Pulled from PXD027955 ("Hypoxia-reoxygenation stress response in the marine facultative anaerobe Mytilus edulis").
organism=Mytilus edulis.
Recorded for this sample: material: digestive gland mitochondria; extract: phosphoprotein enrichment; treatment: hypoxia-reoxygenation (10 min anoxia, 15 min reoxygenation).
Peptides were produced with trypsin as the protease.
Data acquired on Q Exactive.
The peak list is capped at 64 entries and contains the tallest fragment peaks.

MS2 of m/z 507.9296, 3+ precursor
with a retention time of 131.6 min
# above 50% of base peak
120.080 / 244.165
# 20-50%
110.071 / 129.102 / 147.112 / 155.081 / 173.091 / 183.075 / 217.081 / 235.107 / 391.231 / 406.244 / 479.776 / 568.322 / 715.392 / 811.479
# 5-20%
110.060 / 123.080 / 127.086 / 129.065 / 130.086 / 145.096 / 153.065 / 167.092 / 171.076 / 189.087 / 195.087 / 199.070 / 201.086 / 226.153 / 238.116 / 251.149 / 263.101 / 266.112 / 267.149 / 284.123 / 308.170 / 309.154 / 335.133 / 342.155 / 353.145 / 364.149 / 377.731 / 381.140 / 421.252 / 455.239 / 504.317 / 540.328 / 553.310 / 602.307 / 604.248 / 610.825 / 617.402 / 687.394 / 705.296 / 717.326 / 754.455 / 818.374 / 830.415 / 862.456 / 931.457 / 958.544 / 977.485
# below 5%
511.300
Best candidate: EATDFFGHLLFPK (0.99)
Elemental formula: C74H104N16O19
Monoisotopic mass: 1520.7664 Da
Error: +0.4 ppm
Bond coverage: 11 of 12
Source protein: AASS (MEDL_1587, A0A8S3PRE3)
Ion assignments: imm(H) at 110.071, imm(F) at 120.080, y1-H2O at 129.102, y1-NH3 at 130.086, y1 at 147.112, GH-CO internal at 167.092, a2 at 173.091, b2-H2O at 183.075, TD-CO internal at 189.087, GH internal at 195.087, TD-H2O internal at 199.070, b2 at 201.086, TD internal at 217.081, y2-H2O at 226.153, DF-CO internal at 235.107, y2 at 244.165, HL internal at 251.149, DF internal at 263.101, b3-H2O at 284.123, GHL internal at 308.170, FGH internal at 342.155, TDF internal at 364.149, y6 2+ at 377.731, y3 at 391.231, y7 2+ at 406.244, GHLL internal at 421.252, FGHL internal at 455.239, y8 2+ at 479.776, y4 at 504.317, HLLF internal at 511.300, y9 2+ at 553.310, y10-NH3 2+ at 602.307, y10 2+ at 610.825, y5 at 617.402, y6 at 754.455, y7 at 811.479, y8 at 958.544